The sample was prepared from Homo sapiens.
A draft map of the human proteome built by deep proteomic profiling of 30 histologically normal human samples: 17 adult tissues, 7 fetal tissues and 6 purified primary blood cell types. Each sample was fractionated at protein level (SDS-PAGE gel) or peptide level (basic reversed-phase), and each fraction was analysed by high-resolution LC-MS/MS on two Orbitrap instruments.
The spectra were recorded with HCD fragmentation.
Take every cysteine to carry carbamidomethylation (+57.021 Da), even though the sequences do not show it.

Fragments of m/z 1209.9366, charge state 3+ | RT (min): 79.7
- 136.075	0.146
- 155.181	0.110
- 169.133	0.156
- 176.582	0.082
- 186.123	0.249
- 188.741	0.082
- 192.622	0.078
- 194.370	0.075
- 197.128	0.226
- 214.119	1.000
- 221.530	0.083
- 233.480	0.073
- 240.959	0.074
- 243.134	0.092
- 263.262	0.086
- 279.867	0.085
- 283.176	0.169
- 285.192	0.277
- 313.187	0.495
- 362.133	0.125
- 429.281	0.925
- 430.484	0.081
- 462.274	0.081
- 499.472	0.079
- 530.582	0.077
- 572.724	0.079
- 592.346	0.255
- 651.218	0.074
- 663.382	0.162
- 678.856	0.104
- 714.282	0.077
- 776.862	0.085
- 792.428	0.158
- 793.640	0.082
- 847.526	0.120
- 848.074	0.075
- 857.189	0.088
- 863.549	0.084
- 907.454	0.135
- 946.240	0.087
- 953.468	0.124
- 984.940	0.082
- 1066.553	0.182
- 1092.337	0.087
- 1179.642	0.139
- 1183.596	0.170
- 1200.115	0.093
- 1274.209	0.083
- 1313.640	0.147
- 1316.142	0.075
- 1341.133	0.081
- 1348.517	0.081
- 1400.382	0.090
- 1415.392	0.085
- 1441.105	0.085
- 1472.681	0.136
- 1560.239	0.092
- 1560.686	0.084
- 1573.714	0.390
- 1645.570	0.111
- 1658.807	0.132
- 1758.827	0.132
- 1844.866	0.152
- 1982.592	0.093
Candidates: {"[+43.0058]-GLVPVLENSQGQLIYESAITCEYLDEAYPGKK": 0.90}
Intensity explained: 56% | Protein: Glutathione S-transferase omega-1 (GSTO1, P78417) | Protein's organism: Homo sapiens | Order not fixed by the main ion series: G1-L2, P4-V5, L6-E16, S17-I19, C21-E22, Y23-L24, P29-K32
Assignments: 214.12 (b2); 429.28 (y4); 313.19 (b3); 1573.71 (y13); 285.19 (a3); 592.35 (y5); 186.12 (a2); 197.13 (int(VP)); 1183.60 (y10); 283.18 (int(PGK)); 663.38 (y6); 792.43 (y7); 169.13 (int(VP-CO)); 1844.87 (y16); 136.08 (imm Y); 1472.68 (y12); 907.45 (y8); 1560.24 (y27²⁺); 243.13 (int(LE))